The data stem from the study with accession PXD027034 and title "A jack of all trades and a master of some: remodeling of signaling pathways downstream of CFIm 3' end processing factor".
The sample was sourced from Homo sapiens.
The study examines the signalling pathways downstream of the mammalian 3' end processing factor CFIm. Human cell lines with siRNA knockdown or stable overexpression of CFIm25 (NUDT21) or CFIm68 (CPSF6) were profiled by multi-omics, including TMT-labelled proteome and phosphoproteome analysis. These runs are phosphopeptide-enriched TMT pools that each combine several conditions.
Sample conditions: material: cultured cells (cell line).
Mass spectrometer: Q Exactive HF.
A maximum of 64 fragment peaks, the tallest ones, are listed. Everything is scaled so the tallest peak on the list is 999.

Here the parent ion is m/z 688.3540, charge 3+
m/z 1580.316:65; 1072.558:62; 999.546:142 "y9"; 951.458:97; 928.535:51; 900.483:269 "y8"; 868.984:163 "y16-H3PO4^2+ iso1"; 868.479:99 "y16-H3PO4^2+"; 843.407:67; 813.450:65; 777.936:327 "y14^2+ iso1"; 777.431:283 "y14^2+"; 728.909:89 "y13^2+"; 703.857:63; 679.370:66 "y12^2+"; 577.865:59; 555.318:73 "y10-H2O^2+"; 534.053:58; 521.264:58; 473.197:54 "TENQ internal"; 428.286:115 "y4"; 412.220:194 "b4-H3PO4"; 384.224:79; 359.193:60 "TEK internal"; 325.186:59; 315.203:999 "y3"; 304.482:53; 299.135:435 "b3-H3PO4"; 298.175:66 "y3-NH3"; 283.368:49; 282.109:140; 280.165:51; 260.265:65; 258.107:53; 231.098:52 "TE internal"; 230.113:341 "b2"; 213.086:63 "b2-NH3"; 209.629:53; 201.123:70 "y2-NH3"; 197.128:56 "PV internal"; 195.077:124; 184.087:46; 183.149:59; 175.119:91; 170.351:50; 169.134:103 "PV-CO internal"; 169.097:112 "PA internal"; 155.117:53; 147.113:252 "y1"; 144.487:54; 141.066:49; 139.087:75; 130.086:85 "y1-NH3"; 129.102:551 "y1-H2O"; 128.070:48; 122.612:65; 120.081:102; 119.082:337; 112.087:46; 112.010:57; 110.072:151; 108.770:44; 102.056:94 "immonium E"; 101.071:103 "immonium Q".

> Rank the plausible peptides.
1. TQS(+79.97)LPVTEKVTENQIPAK, confident

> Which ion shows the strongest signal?
The ion at m/z 315.203 is y3, corresponding to the last 3 residues (PAK), charge 1+.

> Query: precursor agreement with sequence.
Theoretical m/z 688.3522; mass error +2.6 ppm.

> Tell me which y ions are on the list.
y1, y3, y4, y8, y9, y12, y13 and y14.

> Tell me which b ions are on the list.
b2.